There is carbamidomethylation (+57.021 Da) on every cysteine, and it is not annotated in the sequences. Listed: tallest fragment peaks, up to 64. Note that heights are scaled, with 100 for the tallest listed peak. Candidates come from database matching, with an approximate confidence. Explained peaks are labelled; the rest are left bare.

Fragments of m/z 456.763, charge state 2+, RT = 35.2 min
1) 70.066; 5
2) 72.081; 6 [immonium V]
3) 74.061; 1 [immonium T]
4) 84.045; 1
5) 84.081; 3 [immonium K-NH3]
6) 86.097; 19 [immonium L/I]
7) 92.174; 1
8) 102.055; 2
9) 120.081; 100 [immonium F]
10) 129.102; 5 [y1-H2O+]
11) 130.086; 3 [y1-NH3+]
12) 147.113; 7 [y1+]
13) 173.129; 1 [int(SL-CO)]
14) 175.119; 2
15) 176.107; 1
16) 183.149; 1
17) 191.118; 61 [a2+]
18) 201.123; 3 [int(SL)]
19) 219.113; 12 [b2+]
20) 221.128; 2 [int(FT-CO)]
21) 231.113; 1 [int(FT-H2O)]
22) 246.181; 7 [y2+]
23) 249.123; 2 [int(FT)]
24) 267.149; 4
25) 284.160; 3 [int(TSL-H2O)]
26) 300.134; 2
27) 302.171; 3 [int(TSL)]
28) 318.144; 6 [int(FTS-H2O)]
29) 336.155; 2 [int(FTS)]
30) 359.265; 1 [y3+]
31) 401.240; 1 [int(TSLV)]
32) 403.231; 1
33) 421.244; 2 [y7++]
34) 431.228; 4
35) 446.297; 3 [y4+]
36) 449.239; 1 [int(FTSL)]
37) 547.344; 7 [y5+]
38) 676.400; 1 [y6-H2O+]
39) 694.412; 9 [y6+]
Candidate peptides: {"AFFTSLVK": "99%"}
PTMs: none | Molecular formula: C45H69N9O11 | Backbone bonds with an ion: 7 of 7 | From protein: Type IV pilus, mannose-sensitive hemagglutinin D (MSHD) (mshD, B6EM73) | Organism: Aliivibrio salmonicida | Order not shown by the fragments: none

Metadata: Species of origin: Aliivibrio salmonicida LFI1238. The peptides result from digestion with trypsin. Fragmentation by HCD; spectra measured on Q Exactive.